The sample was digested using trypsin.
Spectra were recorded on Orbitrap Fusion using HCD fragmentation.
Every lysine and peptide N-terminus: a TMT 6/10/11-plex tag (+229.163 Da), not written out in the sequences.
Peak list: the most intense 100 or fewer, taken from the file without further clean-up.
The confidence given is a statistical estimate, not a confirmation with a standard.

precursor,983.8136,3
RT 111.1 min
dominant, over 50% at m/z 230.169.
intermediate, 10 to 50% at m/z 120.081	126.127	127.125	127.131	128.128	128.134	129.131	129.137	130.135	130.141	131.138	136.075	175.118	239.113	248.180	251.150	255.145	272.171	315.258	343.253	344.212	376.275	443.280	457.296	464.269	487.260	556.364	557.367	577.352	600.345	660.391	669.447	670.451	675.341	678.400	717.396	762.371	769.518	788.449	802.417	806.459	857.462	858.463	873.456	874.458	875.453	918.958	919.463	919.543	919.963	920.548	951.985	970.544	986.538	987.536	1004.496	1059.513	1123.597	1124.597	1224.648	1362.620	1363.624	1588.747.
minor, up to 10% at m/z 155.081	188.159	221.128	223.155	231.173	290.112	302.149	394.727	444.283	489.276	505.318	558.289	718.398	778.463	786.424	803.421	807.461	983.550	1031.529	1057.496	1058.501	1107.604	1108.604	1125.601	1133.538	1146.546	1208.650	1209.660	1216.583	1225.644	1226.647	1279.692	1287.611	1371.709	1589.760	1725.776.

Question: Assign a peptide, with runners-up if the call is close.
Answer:
- YALTQLYGSAPGFAM[Oxidation]EELSGESLNR (confidence 0.90)

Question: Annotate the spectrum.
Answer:
  230.169 intact tag
  806.459 b5+
  131.138 reporter
  129.131 reporter
  128.128 reporter
  127.131 reporter
  130.135 reporter
  129.137 reporter
  127.125 reporter
  128.134 reporter
  130.141 reporter
  120.081 Imm-F
  919.543 b6+
  126.127 reporter
  136.075 Imm-Y
  175.118 y1+
  1588.747 y15-CH4SO+
  577.352 b3+
  762.371 y7+
  1004.496 y9+
  464.269 b2+
  678.400 b4+
  920.548 b6+ iso1
  788.449 b5-H2O+
  660.391 b4-H2O+
  675.341 y6+
  1589.760 y15-CH4SO+ iso1
  231.173 intact tag iso1
  489.276 y4+
  1208.650 b9-H2O+
  1133.538 y10+
  1287.611 y12-CH4SO+
  1216.583 y11-CH4SO+
  1226.647 b9+
  1279.692 b10-H2O+
  1209.660 b9-H2O+ iso1
  807.461 b5+ iso1
  302.149 int(PGF)
  778.463 a5+

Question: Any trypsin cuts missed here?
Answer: No site was missed.

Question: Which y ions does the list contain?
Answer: y1, y4, y6, y7, y9 and y10.

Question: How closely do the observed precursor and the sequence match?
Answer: Compared with the calculated m/z (983.8216), the error amounts to -8.1 ppm.

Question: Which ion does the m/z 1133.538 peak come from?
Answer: The signal at m/z 1133.538 corresponds to y10+, namely the last 10 residues (EELSGESLNR), charge 1+.